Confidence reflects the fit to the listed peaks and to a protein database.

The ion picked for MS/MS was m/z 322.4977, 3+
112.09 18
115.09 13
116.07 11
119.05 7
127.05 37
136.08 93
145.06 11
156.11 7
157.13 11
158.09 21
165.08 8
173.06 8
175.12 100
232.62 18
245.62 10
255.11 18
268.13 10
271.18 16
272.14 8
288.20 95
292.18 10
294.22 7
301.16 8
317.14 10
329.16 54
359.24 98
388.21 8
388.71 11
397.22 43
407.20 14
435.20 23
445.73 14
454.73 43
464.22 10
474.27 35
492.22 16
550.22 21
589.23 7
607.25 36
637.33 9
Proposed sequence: GDRYDALR
Est. probability: 0.99
Competing matches: -
PTMs: none
Mass error: -1.4 ppm
Share of listed intensity explained: 82%
Backbone bonds with an ion: 7 of 7
Precursor neutral mass: 964.471 Da
Order taken from the database: none
Ions assigned: R-NH3 immonium 112.09; Y immonium 136.08; a2 145.06; y1-NH3 158.09; b3++ 165.08; b2 173.06; y1 175.12; y2-NH3 271.18; int. DR 272.14; y2 288.20; a3 301.16; b3 329.16; y3 359.24; y6-H2O++ 388.21; y6-NH3++ 388.71; y6++ 397.22; int. DRY 435.20; y7-H2O++ 445.73; y7++ 454.73; a4 464.22; y4 474.27; b4 492.22; int. DRYD 550.22; b5-H2O 589.23; b5 607.25; y5 637.33

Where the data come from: Species: Homo sapiens. Digested with trypsin. Fragment ions were generated by HCD.